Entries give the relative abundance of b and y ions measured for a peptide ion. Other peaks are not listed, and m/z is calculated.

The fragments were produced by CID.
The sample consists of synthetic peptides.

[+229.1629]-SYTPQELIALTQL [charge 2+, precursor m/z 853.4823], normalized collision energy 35
260.1605	37	y2
361.2082	167	y3
474.2922	74	y4
480.2656	37	b2
545.3293	167	y5
581.3132	999	b3
658.4134	55	y6
678.3660	37	b4
771.4974	55	y7
806.4246	55	b5
935.4672	130	b6
1048.5513	148	b7
1125.6514	55	y10
1161.6353	444	b8
1226.6991	19	y11
1232.6724	222	b9
1345.7565	333	b10
1446.8042	130	b11

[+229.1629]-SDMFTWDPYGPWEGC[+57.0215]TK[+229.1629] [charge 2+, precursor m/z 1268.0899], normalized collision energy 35
432.2292	60	b2
477.3234	10	y2
563.2697	40	b3
637.3541	10	y3
694.3755	90	y4
710.3381	70	b4
811.3857	70	b5
823.4181	30	y5
997.4651	60	b6
1009.4974	10	y6
1106.5502	100	y7
1112.4921	999	b7
1163.5717	160	y8
1326.6350	30	y9
1372.6082	50	b9
1423.6877	929	y10
1429.6295	30	b10
1538.7147	80	y11
1724.7941	30	y12
1825.8417	20	y13
1841.8042	20	b13

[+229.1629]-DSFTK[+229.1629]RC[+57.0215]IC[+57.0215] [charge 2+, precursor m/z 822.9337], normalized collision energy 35
345.1971	120	b1
432.2292	20	b2
519.3052	10	b5^2
579.2976	20	b3
597.3558	70	b6^2
607.3228	10	y7^2
608.2643	40	y4
650.8388	999	y8^2
677.3711	90	b7^2
680.3453	30	b4
733.9131	170	b8^2
965.5222	30	y5
1037.6031	20	b5
1066.5699	30	y6
1213.6383	20	y7
1300.6703	140	y8

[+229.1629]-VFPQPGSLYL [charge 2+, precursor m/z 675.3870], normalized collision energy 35
295.1652	270	y2
329.2386	48	b1
408.2493	79	y3
476.3070	143	b2
495.2813	32	y4
552.3028	111	y5
649.3555	840	y6
701.4184	999	b4
855.4926	32	b6
874.4669	127	y8
942.5247	238	b7
1021.5353	63	y9
1055.6086	602	b8

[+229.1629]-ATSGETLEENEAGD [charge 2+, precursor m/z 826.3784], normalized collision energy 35
262.1034	75	y3
301.2073	100	b1
391.1460	50	y4
402.2550	75	b2
489.2870	75	b3
505.1889	200	y5
546.3085	25	b4
634.2314	275	y6
675.3511	450	b5
763.2740	650	y7
776.3987	325	b6
876.3582	150	y8
889.4828	999	b7
977.4058	175	y9
1018.5255	700	b8
1106.4484	50	y10
1147.5680	575	b9
1163.4698	50	y11
1250.5020	25	y12
1261.6110	125	b10
1351.5496	50	y13
1390.6536	175	b11

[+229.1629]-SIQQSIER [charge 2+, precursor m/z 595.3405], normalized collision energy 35
175.1190	190	y1
252.6425	10	y4^2
304.1616	40	y2
316.6718	20	y5^2
317.2022	280	b1
417.2456	60	y3
430.2863	310	b2
437.2431	10	y7^2
504.2776	170	y4
558.3448	500	b3
632.3362	160	y5
686.4034	410	b4
760.3948	300	y6
773.4355	539	b5
873.4789	360	y7
886.5195	420	b6
1015.5621	999	b7